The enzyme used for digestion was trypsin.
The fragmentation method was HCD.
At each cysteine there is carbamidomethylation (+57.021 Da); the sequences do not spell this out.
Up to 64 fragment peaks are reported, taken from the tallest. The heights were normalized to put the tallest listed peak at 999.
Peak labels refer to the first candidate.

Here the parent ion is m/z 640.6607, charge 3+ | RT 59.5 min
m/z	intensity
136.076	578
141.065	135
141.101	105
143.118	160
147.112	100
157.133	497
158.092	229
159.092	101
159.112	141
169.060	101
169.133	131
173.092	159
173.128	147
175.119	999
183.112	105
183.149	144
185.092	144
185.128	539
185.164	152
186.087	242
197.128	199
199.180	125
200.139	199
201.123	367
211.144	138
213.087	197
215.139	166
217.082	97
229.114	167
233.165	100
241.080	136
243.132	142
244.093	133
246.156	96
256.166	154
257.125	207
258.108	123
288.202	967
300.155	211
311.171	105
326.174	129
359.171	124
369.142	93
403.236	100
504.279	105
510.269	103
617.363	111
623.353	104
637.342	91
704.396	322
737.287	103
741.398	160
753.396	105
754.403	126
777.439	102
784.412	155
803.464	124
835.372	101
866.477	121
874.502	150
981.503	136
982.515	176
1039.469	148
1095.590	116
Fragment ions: 175.119: y(1), 288.202: y(2), 504.279: y(4), 617.363: y(5), 704.396: y(6), 803.464: y(7), 874.502: y(8), 158.092: y(1)-NH3, 136.076: immonium Y
Peptide matches:
1. YNDQDTPVIAVSLTDIR (99%)
Mods: none
Elemental formula: C83H134N22O30
Calculated mass: 1918.9636 Da
Error: -1.7 ppm
Matched intensity: 30%
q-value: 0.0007
Cleavage: one end was not made by the enzyme